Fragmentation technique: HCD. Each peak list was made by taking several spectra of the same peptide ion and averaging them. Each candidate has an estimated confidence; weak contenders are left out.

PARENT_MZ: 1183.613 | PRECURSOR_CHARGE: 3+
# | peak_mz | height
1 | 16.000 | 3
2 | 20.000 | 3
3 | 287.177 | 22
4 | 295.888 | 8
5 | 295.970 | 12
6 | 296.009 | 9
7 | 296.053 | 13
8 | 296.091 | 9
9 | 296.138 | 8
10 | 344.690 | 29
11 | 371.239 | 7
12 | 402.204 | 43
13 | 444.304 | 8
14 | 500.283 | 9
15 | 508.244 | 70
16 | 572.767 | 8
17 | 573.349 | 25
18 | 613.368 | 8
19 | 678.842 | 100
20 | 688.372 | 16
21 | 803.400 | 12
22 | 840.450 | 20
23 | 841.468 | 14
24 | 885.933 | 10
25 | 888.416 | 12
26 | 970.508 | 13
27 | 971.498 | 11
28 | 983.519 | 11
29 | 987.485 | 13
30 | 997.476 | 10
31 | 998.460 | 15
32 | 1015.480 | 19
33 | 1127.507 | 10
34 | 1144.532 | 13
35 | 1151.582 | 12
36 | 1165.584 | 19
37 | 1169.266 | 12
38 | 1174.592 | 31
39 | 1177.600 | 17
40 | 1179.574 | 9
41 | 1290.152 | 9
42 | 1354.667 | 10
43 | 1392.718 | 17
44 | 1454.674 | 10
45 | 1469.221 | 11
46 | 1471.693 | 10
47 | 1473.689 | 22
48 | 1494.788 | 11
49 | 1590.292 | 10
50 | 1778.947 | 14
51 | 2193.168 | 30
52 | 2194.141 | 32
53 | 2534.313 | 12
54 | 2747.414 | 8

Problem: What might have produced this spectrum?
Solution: LTRLEVEESQPLVNAVWIDLVEPDDDERLR
Assignment confidence: 99%

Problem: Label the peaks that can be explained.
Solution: 444.304 y3, 573.349 y4, 287.177 y4 2+, 688.372 y5, 344.690 y5 2+, 803.400 y6, 402.204 y6 2+, 1015.480 y8, 508.244 y8 2+, 1144.532 y9, 572.767 y9 2+, 678.842 y11 2+, 1471.693 y12, 885.933 y14 2+, 1290.152 y22 2+, 1354.667 y23 2+, 371.239 b3, 613.368 b5, 841.468 b7, 970.508 b8, 1494.788 b13, 840.450 b15 2+, 1778.947 b16, 2193.168 b19, 2534.313 b22, 997.476 y8-H2O, 998.460 y8-NH3, 1127.507 y9-NH3, 1454.674 y12-NH3, 1177.600 p-H2O 3+, 500.283 int TRLE, 971.498 b8 isotope, 2194.141 b19 isotope

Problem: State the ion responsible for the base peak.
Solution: m/z 678.842: y11 2+, the last 11 residues (LVEPDDDERLR), charge 2+.

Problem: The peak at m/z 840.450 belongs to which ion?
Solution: The ion b15 2+ gives the peak at m/z 840.450; it corresponds to the first 15 residues (LTRLEVEESQPLVNA), charge 2+.